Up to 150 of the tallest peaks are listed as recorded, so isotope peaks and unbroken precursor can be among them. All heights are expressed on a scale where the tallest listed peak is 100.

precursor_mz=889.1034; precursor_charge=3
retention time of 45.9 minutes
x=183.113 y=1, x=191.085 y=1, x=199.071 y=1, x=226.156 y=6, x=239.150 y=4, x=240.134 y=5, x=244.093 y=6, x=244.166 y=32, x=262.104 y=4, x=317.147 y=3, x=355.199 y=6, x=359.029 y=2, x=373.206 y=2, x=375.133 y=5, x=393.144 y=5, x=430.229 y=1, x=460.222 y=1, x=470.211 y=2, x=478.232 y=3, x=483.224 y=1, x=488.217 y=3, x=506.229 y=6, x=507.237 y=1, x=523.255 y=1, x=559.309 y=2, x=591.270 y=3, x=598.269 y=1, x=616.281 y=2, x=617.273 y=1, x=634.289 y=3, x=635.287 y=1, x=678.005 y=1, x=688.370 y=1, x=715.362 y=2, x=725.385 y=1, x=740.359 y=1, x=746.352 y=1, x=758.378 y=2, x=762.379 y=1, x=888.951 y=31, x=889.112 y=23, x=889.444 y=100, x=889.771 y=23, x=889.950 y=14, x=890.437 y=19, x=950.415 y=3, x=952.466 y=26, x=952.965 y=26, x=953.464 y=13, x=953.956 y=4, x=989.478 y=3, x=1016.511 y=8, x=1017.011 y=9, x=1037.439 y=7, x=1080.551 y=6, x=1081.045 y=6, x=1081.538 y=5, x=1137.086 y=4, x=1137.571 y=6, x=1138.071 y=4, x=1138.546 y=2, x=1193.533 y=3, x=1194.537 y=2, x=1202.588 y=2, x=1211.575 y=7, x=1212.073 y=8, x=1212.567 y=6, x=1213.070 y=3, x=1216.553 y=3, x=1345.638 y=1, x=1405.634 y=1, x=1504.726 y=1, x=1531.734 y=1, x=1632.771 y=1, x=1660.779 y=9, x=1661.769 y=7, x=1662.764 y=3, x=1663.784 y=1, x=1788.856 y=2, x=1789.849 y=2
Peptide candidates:
* SSSMLQKPTAYVRPMDGQESVEPK (0.90)
PTMs: none; Chemical formula: C113H185N31O39S2; Calculated monoisotopic mass: 2664.2887 Da; Error: -0.1 ppm; Intensity explained: 43%; Bond coverage: 10 of 23; Protein: AF4/FMR2 family member 4 (Aff4, Q9ESC8); Residues: 241-264; Observed mass: 2664.288 Da; Order not shown by the fragments: P8-R13, P14-Q18, S20-V21, P23-K24
Assignments: 226.156 y2-H2O, 244.093 b3-H2O, 244.166 y2, 262.104 b3, 355.199 y3-H2O, 373.206 y3, 375.133 b4-H2O, 393.144 b4, 460.222 SMLQ internal, 478.232 a5, 488.217 b5-H2O, 506.229 b5, 507.237 b5 M+1, 559.309 y5, 616.281 b6-H2O, 634.289 b6, 635.287 b6 M+1, 725.385 b13^2, 762.379 b7, 952.466 y17^2, 952.965 y17^2 M+1, 953.464 y17^2 M+2, 989.478 b18^2, 1016.511 y18^2, 1017.011 y18^2 M+1, 1080.551 y19^2, 1081.045 y19^2 M+1, 1081.538 y19^2 M+2, 1137.086 y20^2, 1138.546 b21-NH3^2, 1211.575 b22^2, 1212.073 b22^2 M+1, 1212.567 b22^2 M+2, 1213.070 b22^2 M+3, 1216.553 y11, 1788.856 y16-H2O, 1789.849 y16-H2O M+1

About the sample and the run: The origin of the sample is Mus musculus. Sample details: material: nuclear extract; extract: GFP-trap immunoprecipitate. Cleavage enzyme: trypsin. Mass spectrometer Q Exactive HF-X, fragmentation HCD.